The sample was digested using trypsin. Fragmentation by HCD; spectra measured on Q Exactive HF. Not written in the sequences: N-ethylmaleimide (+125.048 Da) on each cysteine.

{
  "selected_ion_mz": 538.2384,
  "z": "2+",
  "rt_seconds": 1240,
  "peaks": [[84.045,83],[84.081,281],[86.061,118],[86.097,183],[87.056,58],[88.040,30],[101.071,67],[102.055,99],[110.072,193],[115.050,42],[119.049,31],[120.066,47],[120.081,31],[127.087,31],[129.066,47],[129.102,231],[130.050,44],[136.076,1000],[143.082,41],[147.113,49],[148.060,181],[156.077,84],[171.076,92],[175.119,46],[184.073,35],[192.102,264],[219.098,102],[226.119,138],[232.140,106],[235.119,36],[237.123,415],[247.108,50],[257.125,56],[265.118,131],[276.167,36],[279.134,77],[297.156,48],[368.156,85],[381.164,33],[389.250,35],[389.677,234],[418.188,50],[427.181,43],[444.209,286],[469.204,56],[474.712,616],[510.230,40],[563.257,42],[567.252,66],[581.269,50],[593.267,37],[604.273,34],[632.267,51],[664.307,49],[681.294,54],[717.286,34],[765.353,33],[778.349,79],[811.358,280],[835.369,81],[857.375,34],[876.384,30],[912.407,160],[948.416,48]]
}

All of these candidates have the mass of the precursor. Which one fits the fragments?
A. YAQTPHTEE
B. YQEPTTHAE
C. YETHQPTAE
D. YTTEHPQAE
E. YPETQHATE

D = YTTEHPQAE. The counts of b and y ions that match are 2 for A, 4 for B, 4 for C, 9 for D and 2 for E.

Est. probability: 0.99
Assigned peaks:
84.045	imm(E-H2O)
101.071	imm(Q)
102.055	imm(E)
110.072	imm(H)
130.050	y1-H2O
136.076	imm(Y)
148.060	y1
219.098	y2
226.119	internal PQ
235.119	internal HP
237.123	a2
247.108	b2-H2O
265.118	b2
297.156	internal PQA
368.156	internal TEH
427.181	y4-NH3
444.209	y4
469.204	internal TTEH
563.257	y5-H2O
581.269	y5
604.273	a5
632.267	b5
811.358	y7
857.375	b7
912.407	y8